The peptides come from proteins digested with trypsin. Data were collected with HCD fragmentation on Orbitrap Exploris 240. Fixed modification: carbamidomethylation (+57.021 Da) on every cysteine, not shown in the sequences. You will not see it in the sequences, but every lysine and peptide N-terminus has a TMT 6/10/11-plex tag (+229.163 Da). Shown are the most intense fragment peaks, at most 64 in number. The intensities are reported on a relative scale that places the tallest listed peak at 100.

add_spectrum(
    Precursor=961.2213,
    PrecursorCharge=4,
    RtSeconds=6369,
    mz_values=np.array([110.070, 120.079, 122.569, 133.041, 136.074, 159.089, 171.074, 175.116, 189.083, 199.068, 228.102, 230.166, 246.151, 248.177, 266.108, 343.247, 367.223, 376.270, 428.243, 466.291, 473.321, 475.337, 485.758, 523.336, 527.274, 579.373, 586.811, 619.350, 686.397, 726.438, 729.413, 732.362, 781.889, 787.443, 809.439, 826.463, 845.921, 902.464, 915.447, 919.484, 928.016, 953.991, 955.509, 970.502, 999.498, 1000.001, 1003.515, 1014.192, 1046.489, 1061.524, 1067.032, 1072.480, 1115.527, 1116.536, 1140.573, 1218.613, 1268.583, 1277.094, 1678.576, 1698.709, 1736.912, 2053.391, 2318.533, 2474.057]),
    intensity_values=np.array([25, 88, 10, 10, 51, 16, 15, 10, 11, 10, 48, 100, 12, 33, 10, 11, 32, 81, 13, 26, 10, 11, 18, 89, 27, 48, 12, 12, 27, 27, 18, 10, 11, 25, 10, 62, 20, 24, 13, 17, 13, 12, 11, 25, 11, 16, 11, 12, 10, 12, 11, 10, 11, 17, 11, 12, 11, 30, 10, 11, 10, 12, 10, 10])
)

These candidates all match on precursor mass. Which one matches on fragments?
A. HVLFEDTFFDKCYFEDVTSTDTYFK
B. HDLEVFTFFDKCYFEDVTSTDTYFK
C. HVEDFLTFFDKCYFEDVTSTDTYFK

Answer: A, HVLFEDTFFDKCYFEDVTSTDTYFK. Count of matched b and y ions: 16 for A, 12 for B and 13 for C.

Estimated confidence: 90%
Assignments: 230.166 [intact tag], 523.336 [y2+], 120.079 [imm(F)], 376.270 [y1+], 136.074 [imm(Y)], 579.373 [b3+], 367.223 [b1+], 726.438 [b4+], 686.397 [y3+], 527.274 [b7-H2O++], 466.291 [b2+], 970.502 [b6+], 787.443 [y4+], 110.070 [imm(H)], 902.464 [y5+], 485.758 [b6++], 919.484 [b11++], 1000.001 [b12++ iso1], 171.074 [int(TS-H2O)], 428.243 [b5++], 1218.613 [b8+], 189.083 [int(TS)], 1003.515 [y6+], 999.498 [b12++], 133.041 [imm(C(cam))]